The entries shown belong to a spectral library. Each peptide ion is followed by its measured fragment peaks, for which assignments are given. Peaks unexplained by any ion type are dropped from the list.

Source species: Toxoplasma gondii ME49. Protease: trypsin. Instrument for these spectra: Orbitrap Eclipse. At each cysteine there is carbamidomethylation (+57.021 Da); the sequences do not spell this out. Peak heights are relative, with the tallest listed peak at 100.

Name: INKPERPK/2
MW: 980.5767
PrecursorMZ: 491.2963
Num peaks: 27
84.080 6 imm K-NH3
86.096 18 imm L/I
129.102 30 y1-H2O+
200.139 2 a2+
211.108 3 b2-NH3+
228.134 8 b2+
243.145 10 internal NK
244.166 2 y2+
313.685 3 y5++
339.203 3 b3-NH3+
369.219 3 y6-NH3++
377.733 14 y6++
383.204 5 internal PER
400.268 2 y3+
418.245 2 b7++
426.242 3 y7-NH3++
434.754 15 y7++
482.288 1 parent-H2O++
482.783 10 parent-NH3++
529.308 2 y4+
608.352 2 y5-H2O+
609.337 3 y5-NH3+
626.363 100 y5+
738.425 2 b6+
754.458 20 y6+
851.476 1 y7-NH3+
868.500 7 y7+
ID confidence: 0.99

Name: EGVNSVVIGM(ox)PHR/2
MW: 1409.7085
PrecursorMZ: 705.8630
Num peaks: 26
169.061 12 b2-H2O+
175.119 27 y1+
187.071 21 b2+
202.082 15 internal NS
214.118 12 internal VN
268.129 13 b3-H2O+
283.142 15 internal VNS-H2O
286.139 10 b3+
301.150 11 internal VNS
382.172 15 b4-H2O+
409.233 27 y3+
469.205 20 b5-H2O+
549.290 54 y5-CH4SO+
556.266 11 y4+
586.287 11 b6+
613.290 83 y5+
662.375 60 y6-CH4SO+
726.372 71 y6+
761.444 98 y7-CH4SO+
825.442 100 y7+
860.515 43 y8-CH4SO+
924.512 31 y8+
947.542 48 y9-CH4SO+
1011.546 34 y9+
1061.589 42 y10-CH4SO+
1125.582 37 y10+
ID confidence: 0.99